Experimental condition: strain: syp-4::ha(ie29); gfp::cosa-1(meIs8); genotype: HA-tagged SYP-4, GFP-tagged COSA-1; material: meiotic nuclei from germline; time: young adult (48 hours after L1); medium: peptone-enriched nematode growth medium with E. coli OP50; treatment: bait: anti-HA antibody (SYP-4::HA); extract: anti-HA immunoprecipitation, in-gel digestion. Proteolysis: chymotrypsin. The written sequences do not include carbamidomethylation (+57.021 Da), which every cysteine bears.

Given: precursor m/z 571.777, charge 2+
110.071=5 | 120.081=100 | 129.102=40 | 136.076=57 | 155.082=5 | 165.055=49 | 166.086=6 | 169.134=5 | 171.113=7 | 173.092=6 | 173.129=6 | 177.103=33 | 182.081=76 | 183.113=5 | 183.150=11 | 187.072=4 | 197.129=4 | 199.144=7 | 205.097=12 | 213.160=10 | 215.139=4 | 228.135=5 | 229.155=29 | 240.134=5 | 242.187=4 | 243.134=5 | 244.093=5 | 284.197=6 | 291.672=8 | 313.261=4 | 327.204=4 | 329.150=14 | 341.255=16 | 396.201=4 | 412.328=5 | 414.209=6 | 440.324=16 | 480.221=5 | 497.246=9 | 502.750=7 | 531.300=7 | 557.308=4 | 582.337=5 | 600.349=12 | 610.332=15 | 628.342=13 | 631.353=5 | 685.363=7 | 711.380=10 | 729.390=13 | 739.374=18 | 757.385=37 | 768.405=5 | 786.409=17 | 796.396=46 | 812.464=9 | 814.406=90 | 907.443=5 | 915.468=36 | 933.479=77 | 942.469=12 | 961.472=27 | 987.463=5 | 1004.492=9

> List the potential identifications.
#1 EAGRTIEGFY (confidence 0.99)

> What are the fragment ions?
{"120.081": "imm F", "136.076": "imm Y", "173.092": "a2+", "177.103": "internal GF-CO", "182.081": "y1+", "187.072": "internal EG", "197.129": "internal TI-H2O", "205.097": "internal GF", "215.139": "internal TI", "243.134": "internal IE", "329.150": "y2+", "396.201": "b4-H2O+", "414.209": "b4+", "497.246": "b5-H2O+", "600.349": "a6+", "610.332": "b6-H2O+", "628.342": "b6+", "729.390": "a7+", "739.374": "b7-H2O+", "757.385": "b7+", "786.409": "a8+", "796.396": "b8-H2O+", "814.406": "b8+", "933.479": "a9+", "942.469": "y8+", "961.472": "b9+"}

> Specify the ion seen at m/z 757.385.
m/z 757.385 = b7+; the first 7 residues (EAGRTIE), charge 1+.